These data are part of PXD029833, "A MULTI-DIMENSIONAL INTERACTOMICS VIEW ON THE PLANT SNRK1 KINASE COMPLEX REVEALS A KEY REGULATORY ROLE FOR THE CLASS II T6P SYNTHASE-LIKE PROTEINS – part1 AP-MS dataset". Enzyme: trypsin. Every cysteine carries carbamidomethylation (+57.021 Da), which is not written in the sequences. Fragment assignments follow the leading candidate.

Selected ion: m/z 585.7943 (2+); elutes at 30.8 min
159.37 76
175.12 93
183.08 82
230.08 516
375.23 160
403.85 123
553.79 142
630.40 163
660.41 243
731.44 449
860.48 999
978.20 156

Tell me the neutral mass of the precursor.
Taking the proton mass 1.00728 off the m/z and then multiplying by 2 gives 1169.574 Da.

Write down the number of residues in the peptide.
The peptide is 10 residues long.

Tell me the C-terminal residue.
R, that is, arginine.

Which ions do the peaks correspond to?
* 175.12 = y(1)
* 375.23 = y(3)
* 660.41 = y(6)
* 731.44 = y(7)
* 860.48 = y(8)
* 553.79 = precursor-CH4SO^2

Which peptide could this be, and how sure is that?
YM(ox)EATAIISR
Certainty: high, 99%
Runners-up: none close

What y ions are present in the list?
y1, y3, y6, y7 and y8.

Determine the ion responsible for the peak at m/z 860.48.
The peak at m/z 860.48 comes from y(8), that is, the last 8 residues (EATAIISR), charge 1+.

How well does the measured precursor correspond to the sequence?
Calculated m/z 585.7948 implies an error of -0.9 ppm.